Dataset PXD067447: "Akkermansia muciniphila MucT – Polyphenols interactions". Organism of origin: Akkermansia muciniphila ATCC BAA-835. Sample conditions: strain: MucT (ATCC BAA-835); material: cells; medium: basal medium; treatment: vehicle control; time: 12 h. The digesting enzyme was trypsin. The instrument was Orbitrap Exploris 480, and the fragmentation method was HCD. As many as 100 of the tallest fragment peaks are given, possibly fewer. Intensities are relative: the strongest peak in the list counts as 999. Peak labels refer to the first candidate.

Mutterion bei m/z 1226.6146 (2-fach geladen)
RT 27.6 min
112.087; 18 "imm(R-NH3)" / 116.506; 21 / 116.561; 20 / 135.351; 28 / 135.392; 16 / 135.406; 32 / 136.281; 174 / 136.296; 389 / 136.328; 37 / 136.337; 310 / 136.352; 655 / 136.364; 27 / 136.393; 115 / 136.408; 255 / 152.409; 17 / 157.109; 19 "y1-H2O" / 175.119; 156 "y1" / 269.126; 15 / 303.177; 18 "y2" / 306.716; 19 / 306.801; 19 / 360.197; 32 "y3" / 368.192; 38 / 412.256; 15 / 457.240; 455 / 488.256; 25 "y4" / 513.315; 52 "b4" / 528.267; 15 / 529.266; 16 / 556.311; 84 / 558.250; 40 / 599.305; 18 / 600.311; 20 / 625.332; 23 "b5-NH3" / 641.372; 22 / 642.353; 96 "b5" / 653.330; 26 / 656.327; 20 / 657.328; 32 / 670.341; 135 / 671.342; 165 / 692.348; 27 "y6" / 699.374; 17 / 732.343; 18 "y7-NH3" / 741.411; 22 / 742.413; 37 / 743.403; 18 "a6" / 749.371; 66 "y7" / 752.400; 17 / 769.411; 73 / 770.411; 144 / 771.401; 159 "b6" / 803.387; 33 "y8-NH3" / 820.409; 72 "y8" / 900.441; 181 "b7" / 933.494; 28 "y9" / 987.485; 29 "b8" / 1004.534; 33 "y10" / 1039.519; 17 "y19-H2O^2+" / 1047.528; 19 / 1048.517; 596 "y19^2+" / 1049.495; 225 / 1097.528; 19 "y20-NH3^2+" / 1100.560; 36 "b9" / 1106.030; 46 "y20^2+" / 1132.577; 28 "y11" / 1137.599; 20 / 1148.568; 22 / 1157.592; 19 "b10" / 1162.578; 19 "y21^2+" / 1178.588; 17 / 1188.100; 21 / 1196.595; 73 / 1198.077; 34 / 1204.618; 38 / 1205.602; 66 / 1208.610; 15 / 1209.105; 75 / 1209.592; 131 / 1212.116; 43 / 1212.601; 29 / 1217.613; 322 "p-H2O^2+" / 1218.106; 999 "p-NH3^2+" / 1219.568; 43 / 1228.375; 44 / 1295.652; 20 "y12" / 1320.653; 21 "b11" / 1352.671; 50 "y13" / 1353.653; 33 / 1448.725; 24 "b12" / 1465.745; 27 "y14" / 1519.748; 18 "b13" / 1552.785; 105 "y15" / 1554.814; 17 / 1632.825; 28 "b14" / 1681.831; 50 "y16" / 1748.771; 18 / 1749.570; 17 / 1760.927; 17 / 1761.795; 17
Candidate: KIDREEESLGYQAIAGGFQGQR
Est. probability: 0.99
Elemental formula: C105H166N32O36; Monoisotopic mass: 2451.2142 Da; Error: +0.2 ppm; Share of listed intensity explained: 44%; Bonds covered: 20 of 21; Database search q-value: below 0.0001; Organism: Akkermansia muciniphila; Neutral mass: 2451.215 Da